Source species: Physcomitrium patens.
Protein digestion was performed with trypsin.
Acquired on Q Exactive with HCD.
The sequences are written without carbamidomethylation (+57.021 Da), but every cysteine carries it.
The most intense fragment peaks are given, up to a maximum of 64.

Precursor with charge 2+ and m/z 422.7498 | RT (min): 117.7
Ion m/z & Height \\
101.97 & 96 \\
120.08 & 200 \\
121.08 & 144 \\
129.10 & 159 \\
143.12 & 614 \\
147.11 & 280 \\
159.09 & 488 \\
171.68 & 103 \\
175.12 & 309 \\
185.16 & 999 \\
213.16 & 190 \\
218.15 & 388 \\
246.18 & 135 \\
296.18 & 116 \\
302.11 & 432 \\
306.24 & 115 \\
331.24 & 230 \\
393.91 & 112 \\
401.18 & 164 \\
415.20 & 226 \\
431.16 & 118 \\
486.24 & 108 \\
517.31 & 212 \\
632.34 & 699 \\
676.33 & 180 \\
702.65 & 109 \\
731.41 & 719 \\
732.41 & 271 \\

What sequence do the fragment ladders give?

The precursor, m/z 422.7498 with charge state 2+, has neutral mass 843.485 Da.

y fragments, read from the C-terminus, starting with one water and one proton (19.018):
y1 147.11: +128.09 = K
y2 218.15: +71.04 = A
y3 331.24: +113.09 = L/I
y4 517.31: +186.07 = W
y5 632.34: +115.03 = D
y6 731.41: +99.07 = V
Beyond the last y ion, up to the whole peptide (MH+): 113.08 = L/I

It matches IVDWLAK, which is 843.485 Da by calculation. Telling L from I takes more than these masses.

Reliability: 0.99
Annotation:
129.10 → y1-18
147.11 → y1
159.09 → W immonium
185.16 → a2
213.16 → b2
218.15 → y2
302.11 → int DW
331.24 → y3
401.18 → int VDW
415.20 → int DWL
486.24 → int DWLA
517.31 → y4
632.34 → y5
731.41 → y6